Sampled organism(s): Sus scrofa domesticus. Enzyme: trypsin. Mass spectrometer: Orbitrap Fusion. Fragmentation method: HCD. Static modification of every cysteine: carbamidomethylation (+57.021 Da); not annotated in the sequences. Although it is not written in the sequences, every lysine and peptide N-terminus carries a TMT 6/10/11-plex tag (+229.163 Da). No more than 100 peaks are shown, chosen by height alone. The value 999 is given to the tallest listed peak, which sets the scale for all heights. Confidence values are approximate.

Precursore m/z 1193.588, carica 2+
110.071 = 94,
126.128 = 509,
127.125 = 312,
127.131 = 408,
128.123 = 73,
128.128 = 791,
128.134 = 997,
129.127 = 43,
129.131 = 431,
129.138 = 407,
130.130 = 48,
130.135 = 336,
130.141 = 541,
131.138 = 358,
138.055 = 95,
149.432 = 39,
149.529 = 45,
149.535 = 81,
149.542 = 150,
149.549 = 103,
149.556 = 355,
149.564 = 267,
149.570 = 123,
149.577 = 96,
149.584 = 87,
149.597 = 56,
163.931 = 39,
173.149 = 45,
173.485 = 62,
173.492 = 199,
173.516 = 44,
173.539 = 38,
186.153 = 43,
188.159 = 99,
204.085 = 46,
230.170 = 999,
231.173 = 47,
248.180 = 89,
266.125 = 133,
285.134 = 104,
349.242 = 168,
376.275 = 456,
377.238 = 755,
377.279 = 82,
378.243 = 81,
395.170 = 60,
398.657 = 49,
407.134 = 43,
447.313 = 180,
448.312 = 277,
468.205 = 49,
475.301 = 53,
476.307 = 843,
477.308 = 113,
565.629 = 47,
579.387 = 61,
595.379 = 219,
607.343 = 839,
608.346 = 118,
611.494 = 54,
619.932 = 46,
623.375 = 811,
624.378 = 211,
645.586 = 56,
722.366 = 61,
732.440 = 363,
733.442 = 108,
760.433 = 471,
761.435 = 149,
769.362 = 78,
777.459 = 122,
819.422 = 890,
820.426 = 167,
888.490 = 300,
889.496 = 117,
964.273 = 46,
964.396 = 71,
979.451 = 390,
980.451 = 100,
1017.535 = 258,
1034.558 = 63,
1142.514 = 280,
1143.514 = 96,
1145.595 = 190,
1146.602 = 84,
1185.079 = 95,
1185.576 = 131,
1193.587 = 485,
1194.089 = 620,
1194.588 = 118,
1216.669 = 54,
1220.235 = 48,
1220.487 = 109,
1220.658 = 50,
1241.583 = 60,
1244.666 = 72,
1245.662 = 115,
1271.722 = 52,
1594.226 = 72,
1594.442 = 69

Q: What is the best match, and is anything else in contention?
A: {"FVFHQEQVYCPDCAK": 0.99}

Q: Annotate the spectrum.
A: 230.170 whole tag, 128.134 reporter ion, 819.422 y5, 476.307 b2, 607.343 y3, 623.375 b3, 128.128 reporter ion, 377.238 b1, 1194.089 precursor(2+) isotope, 130.141 reporter ion, 126.128 reporter ion, 1193.587 precursor(2+), 760.433 b4, 376.275 y1, 129.131 reporter ion, 127.131 reporter ion, 129.138 reporter ion, 979.451 y6, 732.440 a4, 131.138 reporter ion, 130.135 reporter ion, 127.125 reporter ion, 888.490 b5, 1142.514 y7, 448.312 a2, 1017.535 b6, 595.379 a3, 624.378 b3 isotope, 1145.595 b7, 447.313 y2, 349.242 a1, 820.426 y5 isotope, 761.435 b4 isotope, 266.125 int(HQ), 1185.576 precursor-17(2+) isotope, 608.346 y3 isotope, 1194.588 precursor(2+) 2nd isotope, 889.496 b5 isotope, 477.308 b2 isotope, 733.442 a4 isotope, 285.134 int(FH), 980.451 y6 isotope, 1143.514 y7 isotope, 1185.079 precursor-17(2+), 110.071 immonium H, 1146.602 b7 isotope, 377.279 y1 isotope, 378.243 b1 isotope, 128.123 reporter ion, 1244.666 b8, 722.366 y4, 1241.583 y8, 395.170 int(HQE), 1216.669 a8, 130.130 reporter ion, 231.173 whole tag isotope, 129.127 reporter ion

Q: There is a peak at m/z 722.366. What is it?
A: The peak at m/z 722.366 is the ion y4, which here means the last 4 residues (DCAK), charge 1+.

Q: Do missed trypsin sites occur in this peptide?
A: No, none.

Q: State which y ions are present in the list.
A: y1, y2, y3, y4, y5, y6, y7 and y8.

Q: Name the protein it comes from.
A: Four and a half LIM domains protein 1 (F6PXR6), residues 308 to 322; the same sequence is also encoded elsewhere (other genes: 1).